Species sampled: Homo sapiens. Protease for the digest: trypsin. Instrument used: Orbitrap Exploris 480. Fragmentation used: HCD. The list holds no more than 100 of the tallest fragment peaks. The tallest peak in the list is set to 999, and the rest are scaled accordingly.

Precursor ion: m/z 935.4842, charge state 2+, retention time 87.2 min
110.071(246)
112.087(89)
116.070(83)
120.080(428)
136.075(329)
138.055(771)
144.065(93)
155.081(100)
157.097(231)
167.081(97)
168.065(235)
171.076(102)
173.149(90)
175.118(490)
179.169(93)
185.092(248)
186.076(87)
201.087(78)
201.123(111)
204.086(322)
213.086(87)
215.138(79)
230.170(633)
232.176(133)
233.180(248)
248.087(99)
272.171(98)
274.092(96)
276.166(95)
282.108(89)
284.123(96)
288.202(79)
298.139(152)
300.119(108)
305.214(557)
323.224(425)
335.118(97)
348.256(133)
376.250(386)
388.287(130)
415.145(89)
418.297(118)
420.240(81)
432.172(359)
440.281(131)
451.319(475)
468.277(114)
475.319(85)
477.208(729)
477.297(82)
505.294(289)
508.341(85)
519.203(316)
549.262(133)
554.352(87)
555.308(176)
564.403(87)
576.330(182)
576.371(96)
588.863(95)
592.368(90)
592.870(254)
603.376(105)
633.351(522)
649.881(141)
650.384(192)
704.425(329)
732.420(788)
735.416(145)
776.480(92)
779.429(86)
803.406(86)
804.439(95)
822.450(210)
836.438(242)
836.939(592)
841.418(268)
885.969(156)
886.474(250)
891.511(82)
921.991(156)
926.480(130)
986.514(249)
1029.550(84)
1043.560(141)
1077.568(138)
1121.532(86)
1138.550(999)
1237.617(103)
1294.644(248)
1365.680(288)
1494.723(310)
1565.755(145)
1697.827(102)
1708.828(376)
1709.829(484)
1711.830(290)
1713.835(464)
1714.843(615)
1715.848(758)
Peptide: (tmtpro)-AEAGVPAEFSIW(diox)TR [probable, 90%]
Molecular formula: C78[13C]7H129N19[15N]2O26
Monoisotopic mass: 1868.9593 Da
Precursor mass error: -2.9 ppm
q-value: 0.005
Protein's organism: Homo sapiens
Measured neutral mass: 1868.954 Da
Stretches of unproven order: P6-E8, F9-W12
Assigned peaks: y1 at 175.118, y2 at 276.166, y6 at 841.418, y9 at 1138.550, y10 at 1237.617, y11 at 1294.644, y12 at 1365.680, y13 at 1494.723, b1 at 376.250, b2 at 505.294, b3 at 576.330, b4 at 633.351, b5 at 732.420, b8 at 1029.550, y3-NH3 at 477.208, y9-NH3 at 1121.532, a1 at 348.256, a2 at 477.297, a5 at 704.425, precursor-H2O++ at 926.480, PAE internal at 298.139, Imm-R-NH3 at 112.087, Imm-F at 120.080, tag ion at 305.214